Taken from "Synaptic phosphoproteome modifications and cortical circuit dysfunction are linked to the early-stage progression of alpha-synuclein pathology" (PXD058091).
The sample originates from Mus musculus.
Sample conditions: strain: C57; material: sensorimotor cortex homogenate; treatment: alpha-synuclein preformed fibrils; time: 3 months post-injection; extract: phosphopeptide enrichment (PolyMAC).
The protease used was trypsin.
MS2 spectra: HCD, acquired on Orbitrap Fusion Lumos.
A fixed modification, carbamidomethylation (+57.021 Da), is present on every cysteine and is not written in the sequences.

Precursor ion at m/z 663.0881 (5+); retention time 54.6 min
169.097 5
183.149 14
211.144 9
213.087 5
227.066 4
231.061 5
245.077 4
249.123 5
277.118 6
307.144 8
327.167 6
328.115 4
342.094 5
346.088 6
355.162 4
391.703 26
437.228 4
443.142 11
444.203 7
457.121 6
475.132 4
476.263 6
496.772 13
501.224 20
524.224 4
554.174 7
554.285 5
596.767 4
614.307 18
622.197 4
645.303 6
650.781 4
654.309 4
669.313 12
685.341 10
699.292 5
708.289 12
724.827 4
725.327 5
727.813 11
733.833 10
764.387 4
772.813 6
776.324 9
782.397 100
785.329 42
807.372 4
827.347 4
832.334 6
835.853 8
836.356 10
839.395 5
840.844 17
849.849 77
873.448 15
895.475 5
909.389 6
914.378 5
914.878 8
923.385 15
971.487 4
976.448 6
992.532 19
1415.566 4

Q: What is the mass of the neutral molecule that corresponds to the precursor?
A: The expression (m/z − 1.00728) × 5 evaluates to 3310.404 Da.

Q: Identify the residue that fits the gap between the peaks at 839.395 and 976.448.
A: A difference of 137.053 is observed; it matches histidine (H), residue mass 137.059.

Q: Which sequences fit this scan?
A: {"GPPQQHGHHSEFDDEFEDDDPLPAIGHCK": "firm, 99%"}

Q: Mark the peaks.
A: 169.10 -> internal PA | 183.15 -> internal PL-CO | 211.14 -> internal PL | 213.09 -> internal DP | 227.07 -> internal DE-H2O | 231.06 -> internal DD | 245.08 -> internal DE | 249.12 -> internal EF-CO | 277.12 -> internal EF | 307.14 -> y2+ | 328.12 -> internal DDP | 346.09 -> internal DDD | 355.16 -> b10+++ | 391.70 -> y7++ | 443.14 -> internal DDDP | 444.20 -> y3+ | 475.13 -> internal EDDD | 476.26 -> internal PAIGH | 496.77 -> y9++ | 501.22 -> y4+ | 554.29 -> y10++ | 596.77 -> b11++ | 614.31 -> y5+ | 669.31 -> y12++ | 685.34 -> y6+ | 724.83 -> y13-H2O++ | 725.33 -> y13-NH3++ | 727.81 -> b13++ | 733.83 -> y13++ | 776.32 -> b14-H2O++ | 782.40 -> y7+ | 785.33 -> b14++ | 807.37 -> y14++ | 839.40 -> b8+ | 840.84 -> b15-H2O++ | 849.85 -> b15++ | 895.48 -> y8+ | 914.38 -> b16-H2O++ | 914.88 -> b16-NH3++ | 923.39 -> b16++ | 976.45 -> b9+ | 992.53 -> y9+

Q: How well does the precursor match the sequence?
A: A theoretical m/z of 663.0875 puts the error at +0.9 ppm.